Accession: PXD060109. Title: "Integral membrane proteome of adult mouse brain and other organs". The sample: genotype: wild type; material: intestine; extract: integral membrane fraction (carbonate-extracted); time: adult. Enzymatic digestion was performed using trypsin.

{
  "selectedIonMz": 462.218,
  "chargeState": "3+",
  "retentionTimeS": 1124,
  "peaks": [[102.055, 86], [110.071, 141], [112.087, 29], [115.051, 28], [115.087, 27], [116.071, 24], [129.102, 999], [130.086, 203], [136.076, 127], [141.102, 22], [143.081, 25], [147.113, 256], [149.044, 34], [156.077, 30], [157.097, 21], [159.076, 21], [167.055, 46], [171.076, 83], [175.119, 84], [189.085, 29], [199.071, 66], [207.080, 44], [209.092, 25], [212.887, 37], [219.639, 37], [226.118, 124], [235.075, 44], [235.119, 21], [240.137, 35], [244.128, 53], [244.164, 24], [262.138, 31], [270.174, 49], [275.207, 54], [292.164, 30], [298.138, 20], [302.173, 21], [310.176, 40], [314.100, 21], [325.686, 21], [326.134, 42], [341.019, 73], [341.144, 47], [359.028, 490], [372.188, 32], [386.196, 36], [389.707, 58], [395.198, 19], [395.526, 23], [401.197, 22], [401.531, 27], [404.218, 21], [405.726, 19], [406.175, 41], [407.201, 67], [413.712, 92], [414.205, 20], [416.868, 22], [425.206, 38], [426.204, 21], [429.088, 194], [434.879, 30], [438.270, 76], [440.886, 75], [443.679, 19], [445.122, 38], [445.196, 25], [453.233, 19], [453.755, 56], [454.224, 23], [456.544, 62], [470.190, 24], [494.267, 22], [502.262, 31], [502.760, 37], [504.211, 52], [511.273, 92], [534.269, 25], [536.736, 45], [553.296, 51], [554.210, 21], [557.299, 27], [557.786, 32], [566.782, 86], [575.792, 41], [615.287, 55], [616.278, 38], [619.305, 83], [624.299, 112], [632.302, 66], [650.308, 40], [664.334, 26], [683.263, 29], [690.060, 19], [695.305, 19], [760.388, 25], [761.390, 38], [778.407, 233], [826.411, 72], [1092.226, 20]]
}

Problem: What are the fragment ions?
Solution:
129.102  y(1)-18
147.113  y(1)
778.407  y(6)
130.086  y(1)-17
136.076  imm(Y)
511.273  y(8)^2
102.055  imm(E)
566.782  y(9)-18^2
171.076  b(2)-64
619.305  y(10)^2
438.270  y(3)
440.886  precursor-64^3
632.302  internal PQDYK
456.544  precursor-17^3
389.707  y(6)^2
453.755  y(7)^2
275.207  y(2)
504.211  internal PQDY
553.296  y(4)
341.144  internal PQD
207.080  a(2)
235.075  b(2)
575.792  y(9)^2
761.390  y(6)-17
502.760  y(8)-17^2
219.639  y(3)^2
502.262  y(8)-18^2
664.334  y(5)-17
760.388  y(6)-18

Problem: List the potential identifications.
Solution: M(ox)SEDKPQDYKK
Reliability: almost certain, 99%
Also possible: n/a

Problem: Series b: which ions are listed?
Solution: b2.

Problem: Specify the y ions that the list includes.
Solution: y1, y2, y3, y4, y6, y7, y8, y9 and y10.